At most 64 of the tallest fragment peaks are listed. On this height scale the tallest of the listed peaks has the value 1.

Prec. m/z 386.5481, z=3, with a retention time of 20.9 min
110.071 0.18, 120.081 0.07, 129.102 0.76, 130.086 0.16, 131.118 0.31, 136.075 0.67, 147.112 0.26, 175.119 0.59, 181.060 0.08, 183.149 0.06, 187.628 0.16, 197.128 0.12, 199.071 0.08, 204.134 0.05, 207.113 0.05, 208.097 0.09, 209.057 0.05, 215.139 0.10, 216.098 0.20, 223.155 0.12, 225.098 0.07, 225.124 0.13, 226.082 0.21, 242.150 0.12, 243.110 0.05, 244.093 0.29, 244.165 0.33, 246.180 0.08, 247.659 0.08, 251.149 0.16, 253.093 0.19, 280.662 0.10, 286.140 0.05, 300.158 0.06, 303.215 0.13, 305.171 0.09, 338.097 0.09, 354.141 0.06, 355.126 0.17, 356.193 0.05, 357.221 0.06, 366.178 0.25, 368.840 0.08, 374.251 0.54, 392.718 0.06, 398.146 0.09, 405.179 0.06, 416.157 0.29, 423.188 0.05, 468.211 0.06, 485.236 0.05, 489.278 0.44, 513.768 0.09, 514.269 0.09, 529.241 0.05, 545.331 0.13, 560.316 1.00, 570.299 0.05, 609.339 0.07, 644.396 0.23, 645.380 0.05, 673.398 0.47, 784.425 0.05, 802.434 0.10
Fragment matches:
175.119  y1 +R
303.215  y2 +K
374.251  y3 +A
187.628  y3²⁺
489.278  y4 +D
560.316  y5 +A
280.662  y5²⁺
673.398  y6 +L
802.434  y7 +E
242.150  b2 +LQ
356.193  b3 +N
485.236  b4 +E
357.221  y3-NH3
784.425  y7-H2O
392.718  y7-H2O²⁺
513.768  y9-H2O²⁺
225.124  b2-NH3
468.211  b4-NH3
300.158  int LAD
514.269  y9-H2O²⁺ 13C
Best candidate: LQNELADAKR - firm
Calculated mass: 1156.6200 Da
Precursor error: +2.1 ppm
Explained intensity: 39%
Order not fixed by the main ion series: L1-Q2

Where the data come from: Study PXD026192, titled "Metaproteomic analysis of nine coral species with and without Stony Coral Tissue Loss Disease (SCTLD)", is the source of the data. Metaproteomic survey of the coral holobiont in nine reef-building coral species sampled as apparently healthy colonies or colonies with Stony Coral Tissue Loss Disease (SCTLD), to find molecular traits of disease progression shared across species. The runs here cover six species. Recorded for this sample: organism: Pseudodiploria clivosa; material: coral nubbin (tissue with skeleton). Digestion of the proteins employed trypsin. Measured on Orbitrap Fusion Lumos.